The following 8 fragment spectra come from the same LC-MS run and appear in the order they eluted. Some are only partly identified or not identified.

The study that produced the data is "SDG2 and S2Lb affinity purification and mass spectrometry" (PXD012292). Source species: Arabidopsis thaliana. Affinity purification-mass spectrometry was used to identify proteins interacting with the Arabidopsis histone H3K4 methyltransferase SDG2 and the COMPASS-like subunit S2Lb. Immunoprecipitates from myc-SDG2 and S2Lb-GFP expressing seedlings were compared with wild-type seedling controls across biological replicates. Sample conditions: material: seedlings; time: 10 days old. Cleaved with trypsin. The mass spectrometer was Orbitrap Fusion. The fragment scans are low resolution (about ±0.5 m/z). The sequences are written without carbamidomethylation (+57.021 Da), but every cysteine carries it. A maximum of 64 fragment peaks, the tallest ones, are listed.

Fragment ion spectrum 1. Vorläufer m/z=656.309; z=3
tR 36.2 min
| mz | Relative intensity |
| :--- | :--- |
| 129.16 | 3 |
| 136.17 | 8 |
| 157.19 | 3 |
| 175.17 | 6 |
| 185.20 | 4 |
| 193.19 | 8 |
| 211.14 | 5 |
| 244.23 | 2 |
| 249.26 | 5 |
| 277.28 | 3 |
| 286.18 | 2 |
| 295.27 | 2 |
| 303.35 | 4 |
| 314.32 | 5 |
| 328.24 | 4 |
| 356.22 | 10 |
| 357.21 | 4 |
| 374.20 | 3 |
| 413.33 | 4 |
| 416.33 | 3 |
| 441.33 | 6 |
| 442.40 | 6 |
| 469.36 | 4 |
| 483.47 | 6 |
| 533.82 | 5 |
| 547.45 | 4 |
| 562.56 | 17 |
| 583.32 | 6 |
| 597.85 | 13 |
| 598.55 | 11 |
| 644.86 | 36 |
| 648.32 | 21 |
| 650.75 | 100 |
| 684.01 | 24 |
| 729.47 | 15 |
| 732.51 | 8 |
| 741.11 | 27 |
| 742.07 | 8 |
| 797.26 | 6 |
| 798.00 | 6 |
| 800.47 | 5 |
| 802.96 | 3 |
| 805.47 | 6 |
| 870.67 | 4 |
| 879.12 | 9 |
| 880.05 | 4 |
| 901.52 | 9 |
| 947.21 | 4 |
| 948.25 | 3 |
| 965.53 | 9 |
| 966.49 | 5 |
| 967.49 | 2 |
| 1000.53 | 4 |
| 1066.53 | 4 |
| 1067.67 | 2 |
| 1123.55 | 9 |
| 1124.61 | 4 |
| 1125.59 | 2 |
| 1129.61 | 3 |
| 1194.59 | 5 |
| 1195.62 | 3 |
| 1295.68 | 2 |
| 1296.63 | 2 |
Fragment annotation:
m/z 175.17: y1
m/z 303.35: y2
m/z 416.33: y3
m/z 547.45: y4
m/z 805.47: y6
m/z 965.53: y7
m/z 483.47: y7++
m/z 1066.53: y8
m/z 533.82: y8++
m/z 1123.55: y9
m/z 562.56: y9++
m/z 1194.59: y10
m/z 597.85: y10++
m/z 1295.68: y11
m/z 648.32: y11++
m/z 684.01: y12++
m/z 741.11: y13++
m/z 879.12: y15++
m/z 211.14: b2
m/z 374.20: b3
m/z 901.52: b9
m/z 157.19: y1-H2O
m/z 193.19: b2-H2O
m/z 469.36: b4-H2O
m/z 583.32: b5-H2O
m/z 356.22: b3-H2O or y8+++
m/z 650.75: p-H2O+++
m/z 136.17: Y immonium
m/z 966.49: y7 isotope
m/z 1067.67: y8 isotope
m/z 1124.61: y9 isotope
m/z 1195.62: y10 isotope
m/z 1296.63: y11 isotope
Top hit: GH[+15.9949]YLNATAGTCEEMIKR - doubtful, 35% or GH[+15.9949]YLNATAGTCEEMLKR - doubtful, 35% or other - doubtful, 30%

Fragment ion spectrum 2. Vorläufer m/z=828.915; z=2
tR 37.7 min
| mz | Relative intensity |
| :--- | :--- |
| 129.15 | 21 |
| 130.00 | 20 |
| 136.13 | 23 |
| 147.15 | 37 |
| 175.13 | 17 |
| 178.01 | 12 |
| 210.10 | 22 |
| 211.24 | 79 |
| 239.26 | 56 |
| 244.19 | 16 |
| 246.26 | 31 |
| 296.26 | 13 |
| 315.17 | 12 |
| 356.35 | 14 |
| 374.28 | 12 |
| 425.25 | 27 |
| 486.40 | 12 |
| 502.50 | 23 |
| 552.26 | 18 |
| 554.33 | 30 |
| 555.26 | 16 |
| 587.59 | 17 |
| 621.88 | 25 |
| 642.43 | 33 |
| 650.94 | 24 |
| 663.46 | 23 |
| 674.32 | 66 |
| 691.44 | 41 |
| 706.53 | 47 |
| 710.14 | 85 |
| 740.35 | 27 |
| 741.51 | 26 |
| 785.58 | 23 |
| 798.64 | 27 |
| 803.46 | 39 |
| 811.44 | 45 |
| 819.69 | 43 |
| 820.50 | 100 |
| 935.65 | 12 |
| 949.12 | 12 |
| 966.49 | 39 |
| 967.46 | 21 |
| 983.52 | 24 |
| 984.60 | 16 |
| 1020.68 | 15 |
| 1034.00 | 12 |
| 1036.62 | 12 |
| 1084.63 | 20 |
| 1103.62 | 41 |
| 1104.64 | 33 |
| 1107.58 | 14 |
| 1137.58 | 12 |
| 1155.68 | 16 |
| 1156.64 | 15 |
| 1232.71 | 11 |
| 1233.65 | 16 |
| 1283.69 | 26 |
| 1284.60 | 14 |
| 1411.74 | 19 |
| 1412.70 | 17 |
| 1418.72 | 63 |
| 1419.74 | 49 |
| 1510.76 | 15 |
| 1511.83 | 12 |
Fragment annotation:
m/z 147.15: y1
m/z 246.26: y2
m/z 374.28: y3
m/z 502.50: y4
m/z 674.32: y6
m/z 803.46: y7
m/z 966.49: y8
m/z 1103.62: y9
m/z 552.26: y9++
m/z 1232.71: y10
m/z 1418.72: y12
m/z 710.14: y12++
m/z 239.26: b2
m/z 296.26: b3
m/z 425.25: b4
m/z 554.33: b5
m/z 691.44: b6
m/z 983.52: b8
m/z 1084.63: b9
m/z 1155.68: b10
m/z 1283.69: b11
m/z 642.43: b11++
m/z 1411.74: b12
m/z 706.53: b12++
m/z 1510.76: b13
m/z 129.15: y1-H2O
m/z 356.35: y3-H2O
m/z 1137.58: b10-H2O
m/z 211.24: a2
m/z 663.46: a6
m/z 819.69: p-H2O++
m/z 136.13: Y immonium
m/z 967.46: y8 isotope
m/z 984.60: b8 isotope
m/z 1104.64: y9 isotope
m/z 1284.60: b11 isotope
m/z 1412.70: b12 isotope
m/z 1419.74: y12 isotope
m/z 1511.83: b13 isotope
Top hit: [+26.0157]-IVGEEHYETAQQVK - leaning, 75% or other - doubtful, 25%

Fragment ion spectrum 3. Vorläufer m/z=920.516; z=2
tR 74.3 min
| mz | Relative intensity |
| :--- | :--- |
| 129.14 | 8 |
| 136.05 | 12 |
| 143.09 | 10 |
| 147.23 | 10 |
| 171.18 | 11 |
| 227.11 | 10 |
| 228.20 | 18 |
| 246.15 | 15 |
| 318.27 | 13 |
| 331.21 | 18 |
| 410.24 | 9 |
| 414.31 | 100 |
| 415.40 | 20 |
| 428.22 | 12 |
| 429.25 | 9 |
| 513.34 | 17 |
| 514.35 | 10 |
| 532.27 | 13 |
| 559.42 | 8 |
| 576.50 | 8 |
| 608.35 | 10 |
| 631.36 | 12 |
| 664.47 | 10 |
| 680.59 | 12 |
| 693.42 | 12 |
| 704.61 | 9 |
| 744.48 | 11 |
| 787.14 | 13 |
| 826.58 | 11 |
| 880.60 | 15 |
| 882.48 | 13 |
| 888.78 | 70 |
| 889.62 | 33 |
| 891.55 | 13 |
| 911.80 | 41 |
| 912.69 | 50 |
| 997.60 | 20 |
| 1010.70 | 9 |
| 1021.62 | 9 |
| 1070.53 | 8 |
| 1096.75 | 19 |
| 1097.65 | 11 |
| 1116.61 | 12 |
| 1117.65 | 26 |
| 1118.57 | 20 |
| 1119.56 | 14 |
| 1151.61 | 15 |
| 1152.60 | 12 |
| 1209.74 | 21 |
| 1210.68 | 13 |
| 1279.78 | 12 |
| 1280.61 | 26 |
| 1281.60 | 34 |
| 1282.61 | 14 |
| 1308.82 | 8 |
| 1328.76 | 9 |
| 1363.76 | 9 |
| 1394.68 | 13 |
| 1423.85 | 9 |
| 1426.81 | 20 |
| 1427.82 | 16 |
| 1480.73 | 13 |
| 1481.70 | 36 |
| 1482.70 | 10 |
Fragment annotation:
m/z 147.23: y1
m/z 414.31: y4
m/z 513.34: y5
m/z 997.60: y9
m/z 1096.75: y10
m/z 1209.74: y11
m/z 1308.82: y12
m/z 1423.85: y13
m/z 171.18: b1
m/z 318.27: b2
m/z 532.27: b4
m/z 631.36: b5
m/z 744.48: b6
m/z 664.47: b11++
m/z 1426.81: b12
m/z 129.14: y1-H2O
m/z 143.09: a1
m/z 826.58: b7-NH3 or y15-H2O++
m/z 911.80: p-H2O++
m/z 415.40: y4 isotope
m/z 1097.65: y10 isotope
m/z 1210.68: y11 isotope
m/z 1427.82: b12 isotope
Top hit: [+42.0106]-KM[+15.9949]VDVLVEQNIVPGIK - leaning, 80% or K[+42.0106]M[+15.9949]VDVLVEQNIVPGIK - doubtful, 5%

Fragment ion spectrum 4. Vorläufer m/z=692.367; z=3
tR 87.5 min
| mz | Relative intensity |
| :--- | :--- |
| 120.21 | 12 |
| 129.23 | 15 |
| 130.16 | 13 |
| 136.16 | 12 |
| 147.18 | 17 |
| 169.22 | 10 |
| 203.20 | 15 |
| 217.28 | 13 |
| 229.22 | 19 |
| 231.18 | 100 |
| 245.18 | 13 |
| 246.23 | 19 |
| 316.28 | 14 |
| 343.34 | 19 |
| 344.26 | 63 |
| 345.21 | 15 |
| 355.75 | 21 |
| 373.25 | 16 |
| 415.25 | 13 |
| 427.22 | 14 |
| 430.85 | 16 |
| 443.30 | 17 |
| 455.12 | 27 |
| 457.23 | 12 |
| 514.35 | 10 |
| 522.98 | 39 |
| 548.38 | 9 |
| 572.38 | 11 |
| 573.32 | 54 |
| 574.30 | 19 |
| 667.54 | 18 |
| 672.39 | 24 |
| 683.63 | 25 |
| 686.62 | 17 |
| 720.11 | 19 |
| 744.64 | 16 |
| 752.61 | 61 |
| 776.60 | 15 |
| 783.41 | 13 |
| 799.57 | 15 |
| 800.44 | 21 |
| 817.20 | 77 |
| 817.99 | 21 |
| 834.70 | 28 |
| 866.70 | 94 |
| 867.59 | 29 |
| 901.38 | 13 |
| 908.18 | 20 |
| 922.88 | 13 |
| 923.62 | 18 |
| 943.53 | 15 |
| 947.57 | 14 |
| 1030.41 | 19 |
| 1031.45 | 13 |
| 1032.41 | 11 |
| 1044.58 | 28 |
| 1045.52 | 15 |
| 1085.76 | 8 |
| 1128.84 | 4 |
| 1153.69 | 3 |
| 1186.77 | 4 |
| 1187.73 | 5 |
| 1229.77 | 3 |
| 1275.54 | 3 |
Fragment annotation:
m/z 147.18: y1
m/z 548.38: y5
m/z 1085.76: y10
m/z 1186.77: y11
m/z 667.54: y12++
m/z 752.61: y14++
m/z 817.20: y15++
m/z 866.70: y16++
m/z 922.88: y17++
m/z 231.18: b2
m/z 344.26: b3
m/z 443.30: b4
m/z 572.38: b5
m/z 901.38: b17++
m/z 203.20: a2
m/z 316.28: a3
m/z 415.25: a4
m/z 686.62: p-H2O+++
m/z 120.21: F immonium
Top hit: [+26.0157]-FGIVEGLM[+15.9949]TTVHSITATQK - fairly confident, 85% or [+26.0157]-FGIVEGLMTTVH[+15.9949]SITATQK - doubtful, 5%
Modifications: an acetaldehyde adduct on the N-terminus and oxidation on M8; Monoisotopic mass: 2074.0769 Da

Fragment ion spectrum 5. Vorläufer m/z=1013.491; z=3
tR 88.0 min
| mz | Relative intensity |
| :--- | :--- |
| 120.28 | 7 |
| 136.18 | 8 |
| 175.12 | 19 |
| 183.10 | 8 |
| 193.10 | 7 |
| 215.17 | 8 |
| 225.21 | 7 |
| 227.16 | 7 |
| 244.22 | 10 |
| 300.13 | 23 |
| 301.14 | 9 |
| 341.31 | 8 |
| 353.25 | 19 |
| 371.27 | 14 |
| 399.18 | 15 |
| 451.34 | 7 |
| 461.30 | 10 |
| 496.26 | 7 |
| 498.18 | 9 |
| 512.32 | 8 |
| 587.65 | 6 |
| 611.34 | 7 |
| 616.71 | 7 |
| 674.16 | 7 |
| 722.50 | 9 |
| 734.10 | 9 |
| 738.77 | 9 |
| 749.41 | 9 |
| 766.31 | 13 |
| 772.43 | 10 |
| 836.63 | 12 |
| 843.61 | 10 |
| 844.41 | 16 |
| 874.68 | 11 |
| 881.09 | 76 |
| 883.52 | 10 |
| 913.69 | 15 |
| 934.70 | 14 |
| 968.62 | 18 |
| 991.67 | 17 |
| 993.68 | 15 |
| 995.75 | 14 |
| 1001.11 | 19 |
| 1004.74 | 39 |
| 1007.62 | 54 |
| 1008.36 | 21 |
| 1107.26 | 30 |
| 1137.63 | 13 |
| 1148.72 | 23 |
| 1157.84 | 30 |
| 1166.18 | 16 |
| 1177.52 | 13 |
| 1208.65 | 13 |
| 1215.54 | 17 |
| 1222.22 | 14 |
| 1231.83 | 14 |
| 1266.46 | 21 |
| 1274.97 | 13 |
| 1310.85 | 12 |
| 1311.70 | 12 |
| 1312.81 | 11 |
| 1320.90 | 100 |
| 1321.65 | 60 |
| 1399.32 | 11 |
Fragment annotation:
m/z 175.12: y1
m/z 498.18: y3
m/z 722.50: y5
m/z 512.32: y8++
m/z 1137.63: y9
m/z 1208.65: y10
m/z 836.63: y15++
m/z 734.10: y19+++
m/z 1166.18: y20++
m/z 1215.54: y21++
m/z 1320.90: y23++
m/z 881.09: y23+++
m/z 300.13: b3
m/z 399.18: b4
m/z 496.26: b5
m/z 1008.36: b19++
m/z 1311.70: y23-H2O++
m/z 225.21: b2-H2O
m/z 215.17: a2
m/z 371.27: a4
m/z 1007.62: p-H2O+++
m/z 120.28: F immonium
m/z 136.18: Y immonium
Top hit: ELGVPIVMHDYLTGGFTANTSLSHYCR - fairly confident, 85% or other - doubtful, 15%
Modifications: only the fixed ones; Monoisotopic mass: 3037.4426 Da

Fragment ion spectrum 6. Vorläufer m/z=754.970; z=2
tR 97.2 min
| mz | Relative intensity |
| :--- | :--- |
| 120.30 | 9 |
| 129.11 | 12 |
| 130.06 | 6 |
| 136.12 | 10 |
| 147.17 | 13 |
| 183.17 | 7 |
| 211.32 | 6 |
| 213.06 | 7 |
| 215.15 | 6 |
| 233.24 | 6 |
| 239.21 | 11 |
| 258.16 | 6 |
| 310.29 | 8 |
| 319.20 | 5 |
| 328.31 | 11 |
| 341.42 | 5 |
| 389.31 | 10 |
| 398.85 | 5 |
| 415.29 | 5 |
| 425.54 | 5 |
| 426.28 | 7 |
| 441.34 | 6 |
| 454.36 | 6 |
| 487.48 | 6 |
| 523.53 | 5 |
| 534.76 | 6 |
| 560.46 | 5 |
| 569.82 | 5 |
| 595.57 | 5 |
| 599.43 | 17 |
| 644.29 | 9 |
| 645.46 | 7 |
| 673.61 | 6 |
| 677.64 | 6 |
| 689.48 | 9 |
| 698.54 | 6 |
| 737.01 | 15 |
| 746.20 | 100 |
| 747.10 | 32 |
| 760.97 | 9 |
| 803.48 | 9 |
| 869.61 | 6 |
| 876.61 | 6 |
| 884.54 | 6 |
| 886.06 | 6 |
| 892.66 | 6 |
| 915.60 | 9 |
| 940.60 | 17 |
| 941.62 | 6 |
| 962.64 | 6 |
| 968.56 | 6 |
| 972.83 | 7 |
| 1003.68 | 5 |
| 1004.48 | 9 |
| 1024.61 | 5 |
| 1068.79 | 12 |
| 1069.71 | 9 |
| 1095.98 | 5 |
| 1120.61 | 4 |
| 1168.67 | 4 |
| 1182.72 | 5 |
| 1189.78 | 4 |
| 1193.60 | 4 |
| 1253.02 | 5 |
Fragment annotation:
m/z 147.17: y1
m/z 389.31: y3
m/z 599.43: y5
m/z 940.60: y8
m/z 1068.79: y9
m/z 677.64: y12++
m/z 328.31: b3
m/z 441.34: b4
m/z 1120.61: b10
m/z 129.11: y1-H2O
m/z 258.16: y2-H2O
m/z 239.21: b2-H2O
m/z 310.29: b3-H2O
m/z 892.66: b8-H2O
m/z 746.20: p-H2O++
m/z 941.62: y8 isotope
m/z 1069.71: y9 isotope
Top hit: [+42.0106]-ITAIKDIIPILEK - tentative, 50% or other - tentative, 50%

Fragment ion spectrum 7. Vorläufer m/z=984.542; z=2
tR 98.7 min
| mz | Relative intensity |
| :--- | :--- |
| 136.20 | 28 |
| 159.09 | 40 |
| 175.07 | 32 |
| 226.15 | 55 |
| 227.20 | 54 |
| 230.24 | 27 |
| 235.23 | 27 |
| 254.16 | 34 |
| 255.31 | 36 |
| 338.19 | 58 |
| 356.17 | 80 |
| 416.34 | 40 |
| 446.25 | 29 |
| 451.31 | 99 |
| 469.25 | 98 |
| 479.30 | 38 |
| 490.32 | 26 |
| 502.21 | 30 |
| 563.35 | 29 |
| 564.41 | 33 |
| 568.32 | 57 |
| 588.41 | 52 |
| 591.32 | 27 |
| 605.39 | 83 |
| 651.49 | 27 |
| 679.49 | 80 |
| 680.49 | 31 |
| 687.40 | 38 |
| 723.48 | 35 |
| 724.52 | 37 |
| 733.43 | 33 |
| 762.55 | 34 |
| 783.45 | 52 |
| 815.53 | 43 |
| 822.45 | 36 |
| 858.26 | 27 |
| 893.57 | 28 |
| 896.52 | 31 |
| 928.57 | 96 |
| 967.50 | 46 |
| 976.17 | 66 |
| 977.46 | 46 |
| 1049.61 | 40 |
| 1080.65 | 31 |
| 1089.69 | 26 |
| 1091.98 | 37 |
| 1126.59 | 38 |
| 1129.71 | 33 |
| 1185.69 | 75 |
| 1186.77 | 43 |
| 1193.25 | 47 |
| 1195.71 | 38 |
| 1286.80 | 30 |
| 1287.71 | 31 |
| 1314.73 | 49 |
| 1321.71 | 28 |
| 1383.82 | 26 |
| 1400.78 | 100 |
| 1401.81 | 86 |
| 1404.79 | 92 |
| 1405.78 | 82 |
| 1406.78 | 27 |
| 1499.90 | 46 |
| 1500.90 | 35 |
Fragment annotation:
m/z 175.07: y1
m/z 416.34: y4
m/z 588.41: y6
m/z 687.40: y7
m/z 815.53: y8
m/z 928.57: y9
m/z 1185.69: y12
m/z 1286.80: y13
m/z 1400.78: y14
m/z 1499.90: y15
m/z 356.17: b3
m/z 469.25: b4
m/z 568.32: b5
m/z 783.45: b7
m/z 1383.82: y14-NH3
m/z 338.19: b3-H2O
m/z 451.31: b4-H2O
m/z 822.45: b8-H2O
m/z 1186.77: y12 isotope
m/z 1401.81: y14 isotope
m/z 1500.90: y15 isotope
Top hit: [+26.0157]-EVTIVNTGTVLQVGDGIAR - fairly confident, 90%
Modifications: an acetaldehyde adduct on the N-terminus; Monoisotopic mass: 1967.0688 Da

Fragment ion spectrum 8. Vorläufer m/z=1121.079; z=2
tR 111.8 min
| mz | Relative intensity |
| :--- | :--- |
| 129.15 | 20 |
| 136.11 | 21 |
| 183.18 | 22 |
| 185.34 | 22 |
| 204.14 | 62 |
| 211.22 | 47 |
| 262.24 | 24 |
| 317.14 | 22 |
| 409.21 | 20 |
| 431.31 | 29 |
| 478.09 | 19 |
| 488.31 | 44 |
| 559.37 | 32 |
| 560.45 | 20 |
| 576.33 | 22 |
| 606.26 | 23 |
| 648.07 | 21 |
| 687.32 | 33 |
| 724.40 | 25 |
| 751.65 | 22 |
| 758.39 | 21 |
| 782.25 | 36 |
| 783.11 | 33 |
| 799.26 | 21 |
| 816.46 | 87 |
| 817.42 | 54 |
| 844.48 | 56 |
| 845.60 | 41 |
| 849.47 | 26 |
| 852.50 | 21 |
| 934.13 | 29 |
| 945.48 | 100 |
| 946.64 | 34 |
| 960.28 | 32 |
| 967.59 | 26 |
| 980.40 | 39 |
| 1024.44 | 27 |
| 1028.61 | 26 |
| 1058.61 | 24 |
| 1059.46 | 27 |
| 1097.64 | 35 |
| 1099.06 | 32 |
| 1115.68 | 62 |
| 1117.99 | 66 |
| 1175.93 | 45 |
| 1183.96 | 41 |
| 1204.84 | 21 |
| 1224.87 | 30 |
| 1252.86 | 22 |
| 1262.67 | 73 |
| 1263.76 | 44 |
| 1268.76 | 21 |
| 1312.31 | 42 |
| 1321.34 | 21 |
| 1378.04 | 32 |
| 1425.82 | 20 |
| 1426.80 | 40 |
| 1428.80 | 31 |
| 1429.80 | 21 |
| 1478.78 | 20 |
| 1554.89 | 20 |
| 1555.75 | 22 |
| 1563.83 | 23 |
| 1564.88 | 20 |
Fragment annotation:
m/z 204.14: y2
m/z 317.14: y3
m/z 844.48: y8
m/z 945.48: y9
m/z 1058.61: y10
m/z 1115.68: y11
m/z 1262.67: y12
m/z 1425.82: y13
m/z 1554.89: y14
m/z 211.22: b2
m/z 431.31: b4
m/z 488.31: b5
m/z 559.37: b6
m/z 687.32: b7
m/z 816.46: b8
m/z 129.15: y1-H2O
m/z 183.18: a2
m/z 136.11: Y immonium
m/z 817.42: b8 isotope
m/z 946.64: y9 isotope
m/z 1263.76: y12 isotope
m/z 1555.75: y14 isotope
Top hit: [+26.0157]-LAYGGAQEYFGITPDLTTLGK - fairly confident, 85% or other - doubtful, 15%
Modifications: an acetaldehyde adduct on the N-terminus; Monoisotopic mass: 2240.1365 Da